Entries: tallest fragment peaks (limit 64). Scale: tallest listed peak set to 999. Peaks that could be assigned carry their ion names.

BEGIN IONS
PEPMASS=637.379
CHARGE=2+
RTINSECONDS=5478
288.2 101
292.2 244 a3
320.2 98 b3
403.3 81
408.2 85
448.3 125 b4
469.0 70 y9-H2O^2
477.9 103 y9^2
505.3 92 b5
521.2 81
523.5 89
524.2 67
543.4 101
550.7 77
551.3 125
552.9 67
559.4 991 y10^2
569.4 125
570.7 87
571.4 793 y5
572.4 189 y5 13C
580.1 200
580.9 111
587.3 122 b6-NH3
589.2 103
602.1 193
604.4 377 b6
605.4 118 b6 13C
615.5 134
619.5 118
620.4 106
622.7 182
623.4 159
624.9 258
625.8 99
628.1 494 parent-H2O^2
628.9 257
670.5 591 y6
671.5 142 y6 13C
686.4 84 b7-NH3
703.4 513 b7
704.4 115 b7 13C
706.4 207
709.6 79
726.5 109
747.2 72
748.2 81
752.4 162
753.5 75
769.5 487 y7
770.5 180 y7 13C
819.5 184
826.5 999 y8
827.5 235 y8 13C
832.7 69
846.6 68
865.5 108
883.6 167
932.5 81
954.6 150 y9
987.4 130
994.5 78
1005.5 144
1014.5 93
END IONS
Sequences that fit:
1) GVYQGVVPTILK, near certain, 99%
Modifications: none
Formula: C60H100N14O16
Share of listed intensity explained: 60%
Bonds covered: 6 of 11
Order not fixed by the main ion series: G1-V2, P8-K12

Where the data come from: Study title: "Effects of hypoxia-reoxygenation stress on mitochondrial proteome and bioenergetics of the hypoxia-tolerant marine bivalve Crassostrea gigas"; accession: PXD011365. The sample derives from Magallana gigas. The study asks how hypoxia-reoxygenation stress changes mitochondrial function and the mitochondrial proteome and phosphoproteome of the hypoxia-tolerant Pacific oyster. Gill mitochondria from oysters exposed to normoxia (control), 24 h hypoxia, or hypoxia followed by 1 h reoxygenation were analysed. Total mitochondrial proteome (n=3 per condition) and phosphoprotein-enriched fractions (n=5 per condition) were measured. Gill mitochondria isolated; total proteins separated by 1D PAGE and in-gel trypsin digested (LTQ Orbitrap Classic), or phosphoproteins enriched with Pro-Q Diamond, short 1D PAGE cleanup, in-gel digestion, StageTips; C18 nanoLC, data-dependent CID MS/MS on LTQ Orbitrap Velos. Sample details: material: gill mitochondria; extract: phosphoprotein-enriched mitochondrial proteins. Protein digestion was performed with trypsin. Fragmentation by CID. Low-resolution MS/MS; allow 0.5 m/z on fragment masses.